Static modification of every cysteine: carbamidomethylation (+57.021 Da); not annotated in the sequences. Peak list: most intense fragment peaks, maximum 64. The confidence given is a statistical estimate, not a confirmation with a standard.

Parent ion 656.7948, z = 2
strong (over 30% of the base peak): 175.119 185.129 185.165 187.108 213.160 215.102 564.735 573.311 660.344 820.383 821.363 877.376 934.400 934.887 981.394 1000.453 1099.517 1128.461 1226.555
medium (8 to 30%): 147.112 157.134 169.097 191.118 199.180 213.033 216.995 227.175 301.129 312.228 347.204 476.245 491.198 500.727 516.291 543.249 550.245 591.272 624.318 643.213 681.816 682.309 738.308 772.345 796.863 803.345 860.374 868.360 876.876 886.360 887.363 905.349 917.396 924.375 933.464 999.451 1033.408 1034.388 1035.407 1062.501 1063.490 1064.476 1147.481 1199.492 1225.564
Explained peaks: 175.119 y1+ +R | 347.204 y3+ +AT | 476.245 y4+ +E | 591.272 y5+ +D | 738.308 y6+ +M(ox) | 924.375 y8+ +GE | 981.394 y9+ +G | 491.198 y9++ | 1128.461 y10+ +F | 564.735 y10++ | 1199.492 y11+ +A | 185.129 b2+ +IA | 860.374 y8-CH4SO+ | 917.396 y9-CH4SO+ | 157.134 a2+
Possible sequences: {"IAFGGEM(ox)DEATR": "almost certain"}
Modifications: oxidation on M7 | Molecular formula: C54H85N15O21S | Intensity explained: 25% | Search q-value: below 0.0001 | From protein: Aldehyde dehydrogenase family 3 member A2 (ALDH3A2, A0A3Q1LJ52) | Position in protein: 345-356 | Protein's organism: Bos taurus | Measured neutral mass: 1311.575 Da

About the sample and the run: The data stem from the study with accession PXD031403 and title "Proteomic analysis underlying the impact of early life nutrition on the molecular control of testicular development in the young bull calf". Source organism: Bos taurus. Sample details: material: testes parenchyma. Proteolytic enzyme: trypsin. Spectra from Q Exactive, fragmentation method HCD.